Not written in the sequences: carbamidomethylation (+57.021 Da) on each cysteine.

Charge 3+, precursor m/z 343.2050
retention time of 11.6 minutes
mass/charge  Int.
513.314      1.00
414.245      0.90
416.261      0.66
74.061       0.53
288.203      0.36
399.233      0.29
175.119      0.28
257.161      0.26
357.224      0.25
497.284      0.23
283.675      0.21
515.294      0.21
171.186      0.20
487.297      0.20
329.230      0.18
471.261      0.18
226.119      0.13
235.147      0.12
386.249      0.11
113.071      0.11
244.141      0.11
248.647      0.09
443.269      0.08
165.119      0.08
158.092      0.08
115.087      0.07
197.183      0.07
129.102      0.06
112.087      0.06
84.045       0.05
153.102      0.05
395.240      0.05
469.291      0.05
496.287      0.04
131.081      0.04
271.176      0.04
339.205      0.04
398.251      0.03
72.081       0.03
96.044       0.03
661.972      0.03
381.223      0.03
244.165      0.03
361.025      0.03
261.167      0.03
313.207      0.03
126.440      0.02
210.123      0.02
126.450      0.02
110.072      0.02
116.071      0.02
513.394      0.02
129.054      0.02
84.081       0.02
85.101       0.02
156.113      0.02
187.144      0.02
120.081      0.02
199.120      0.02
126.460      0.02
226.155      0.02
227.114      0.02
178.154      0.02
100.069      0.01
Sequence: RSIGTPQLR, probability 99%
Mods: none
Precursor error: -0.2 ppm
Matched intensity: 76%
Bond coverage: 7 of 8
From protein: Pirin (SMACR_08247, A0A8S8ZRB2)
Position in protein: 121-129
Species: Sordaria macrospora
Neutral mass: 1026.593 Da
Order not fixed by the main ion series: R1-S2
Peak annotations: 74.06: Imm-T, 84.05: Imm-Q-NH3, 112.09: Imm-R-NH3, 158.09: y1-NH3, 175.12: y1, 226.12: int. PQ, 227.11: b2-NH3, 244.14: b2, 248.65: y4-NH3++, 257.16: y4++, 271.18: y2-NH3, 288.20: y2, 329.23: a3, 339.21: int. PQL, 357.22: b3, 386.25: a4, 398.25: y3-H2O, 399.23: y3-NH3, 414.25: b4, 416.26: y3, 487.30: a5, 496.29: y4-NH3, 497.28: b5-H2O, 513.31: y4, 515.29: b5

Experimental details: Species: Sordaria macrospora. Experimental condition: strain: R19027 (wild type); genotype: wild type; genome: PRJNA391581; material: mycelium; time: 7 days; medium: BMM liquid medium; method: trypsin digestion, pH 8. Cleaved with trypsin.